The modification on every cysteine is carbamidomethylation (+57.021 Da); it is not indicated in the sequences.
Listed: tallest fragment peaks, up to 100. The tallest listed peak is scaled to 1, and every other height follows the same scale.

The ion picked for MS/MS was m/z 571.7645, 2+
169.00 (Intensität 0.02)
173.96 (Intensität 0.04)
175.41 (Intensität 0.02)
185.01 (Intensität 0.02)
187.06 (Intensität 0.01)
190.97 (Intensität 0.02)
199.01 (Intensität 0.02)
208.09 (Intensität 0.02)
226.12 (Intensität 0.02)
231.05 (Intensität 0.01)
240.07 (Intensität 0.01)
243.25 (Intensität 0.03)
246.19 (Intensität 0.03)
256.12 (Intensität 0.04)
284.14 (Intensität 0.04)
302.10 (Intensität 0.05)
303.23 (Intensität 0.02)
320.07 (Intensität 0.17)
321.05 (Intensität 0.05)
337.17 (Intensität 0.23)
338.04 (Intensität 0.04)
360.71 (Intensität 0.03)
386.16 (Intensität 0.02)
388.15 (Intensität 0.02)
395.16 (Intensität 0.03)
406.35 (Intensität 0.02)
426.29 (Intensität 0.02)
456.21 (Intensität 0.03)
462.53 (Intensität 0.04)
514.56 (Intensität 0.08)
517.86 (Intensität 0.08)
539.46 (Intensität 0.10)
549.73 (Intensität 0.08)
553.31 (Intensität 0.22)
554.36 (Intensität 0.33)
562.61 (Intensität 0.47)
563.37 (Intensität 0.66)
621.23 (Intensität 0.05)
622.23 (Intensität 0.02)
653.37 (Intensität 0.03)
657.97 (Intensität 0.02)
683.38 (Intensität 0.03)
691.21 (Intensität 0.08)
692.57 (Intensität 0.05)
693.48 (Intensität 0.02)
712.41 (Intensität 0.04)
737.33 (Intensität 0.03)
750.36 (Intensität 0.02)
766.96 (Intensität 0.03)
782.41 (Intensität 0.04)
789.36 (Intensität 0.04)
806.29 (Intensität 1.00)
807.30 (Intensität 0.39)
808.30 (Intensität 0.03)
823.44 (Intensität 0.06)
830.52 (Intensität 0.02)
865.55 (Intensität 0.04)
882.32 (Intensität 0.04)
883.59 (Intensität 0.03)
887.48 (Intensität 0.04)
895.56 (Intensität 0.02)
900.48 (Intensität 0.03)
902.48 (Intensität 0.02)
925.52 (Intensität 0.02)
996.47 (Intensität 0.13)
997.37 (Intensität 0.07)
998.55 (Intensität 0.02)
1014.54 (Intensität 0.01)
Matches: {"NQYREDW[Trp->Kynurenin]K": "strong"}
Formula: C49H71N15O17
Theoretical neutral mass: 1141.5152 Da
Error: -0.7 ppm
Explained intensity: 49%
Bond coverage: 5 of 7
Source protein: DNA topoisomerase 1 (TOP1, P11387)
Species: Homo sapiens
Order not fixed by the main ion series: N1-Q2, R4-E5
Annotation:
b6: 806.29
prec-H2O^2: 562.61
b6 iso1: 807.30
y2: 337.17
y2-NH3: 320.07
b7: 996.47
b5: 691.21
b7 iso1: 997.37
y6-H2O: 882.32
b6-NH3: 789.36
y5: 737.33
b2: 243.25
y6: 900.48
b3: 406.35
b3-H2O: 388.15

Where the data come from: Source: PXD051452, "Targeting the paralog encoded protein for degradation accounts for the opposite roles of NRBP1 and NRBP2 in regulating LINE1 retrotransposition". The origin of the sample is Homo sapiens. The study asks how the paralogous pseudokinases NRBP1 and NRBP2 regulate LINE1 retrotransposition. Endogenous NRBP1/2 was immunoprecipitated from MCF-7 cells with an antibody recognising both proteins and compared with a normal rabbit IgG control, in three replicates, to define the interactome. Conditions of this sample: strain: MCF-7; material: cells; extract: immunoprecipitate, in-gel trypsin digest. Enzyme used for proteolysis: trypsin. Fragments were measured at unit resolution, so match them within 0.5 m/z.